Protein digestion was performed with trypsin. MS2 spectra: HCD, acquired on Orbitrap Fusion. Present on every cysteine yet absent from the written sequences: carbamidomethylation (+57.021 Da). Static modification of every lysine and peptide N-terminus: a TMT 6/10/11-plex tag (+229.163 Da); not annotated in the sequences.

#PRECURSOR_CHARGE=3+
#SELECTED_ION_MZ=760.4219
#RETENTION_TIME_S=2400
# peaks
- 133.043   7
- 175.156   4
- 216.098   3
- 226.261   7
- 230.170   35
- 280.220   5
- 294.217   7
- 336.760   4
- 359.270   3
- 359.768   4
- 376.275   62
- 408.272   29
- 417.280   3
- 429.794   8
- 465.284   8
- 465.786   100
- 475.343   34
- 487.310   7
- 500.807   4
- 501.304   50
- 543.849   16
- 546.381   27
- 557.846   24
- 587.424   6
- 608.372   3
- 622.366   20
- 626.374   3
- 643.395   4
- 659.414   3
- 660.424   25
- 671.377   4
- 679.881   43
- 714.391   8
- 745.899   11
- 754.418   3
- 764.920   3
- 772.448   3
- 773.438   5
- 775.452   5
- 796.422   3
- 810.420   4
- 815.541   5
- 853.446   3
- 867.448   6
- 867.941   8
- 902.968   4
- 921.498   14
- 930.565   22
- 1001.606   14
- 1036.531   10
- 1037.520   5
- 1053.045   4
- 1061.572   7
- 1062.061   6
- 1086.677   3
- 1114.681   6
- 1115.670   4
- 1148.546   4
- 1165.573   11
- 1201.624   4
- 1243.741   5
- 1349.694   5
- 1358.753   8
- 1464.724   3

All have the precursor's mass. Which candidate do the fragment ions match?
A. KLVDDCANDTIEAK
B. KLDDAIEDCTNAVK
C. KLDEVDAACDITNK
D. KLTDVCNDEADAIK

B
Matches among the b and y ions: 3 for A, 26 for B, 6 for C and 3 for D.

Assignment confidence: 99%
Annotated peaks: 133.043 [Imm-C(cam)], 216.098 [internal TN], 230.170 [tag ion], 294.217 [b1^2+], 376.275 [y1], 408.272 [b3^2+], 465.786 [b4^2+], 475.343 [y2], 501.304 [b5^2+], 546.381 [y3], 557.846 [b6^2+], 587.424 [b1], 622.366 [b7^2+], 643.395 [y4-NH3], 660.424 [y4], 679.881 [b8^2+], 754.418 [precursor-H2O^3+], 810.420 [b10^2+], 815.541 [b3], 867.448 [b11^2+], 902.968 [b12^2+], 921.498 [y6], 930.565 [b4], 1001.606 [b5], 1036.531 [y7], 1114.681 [b6], 1148.546 [y8-NH3], 1165.573 [y8], 1243.741 [b7], 1349.694 [y10], 1358.753 [b8], 1464.724 [y11]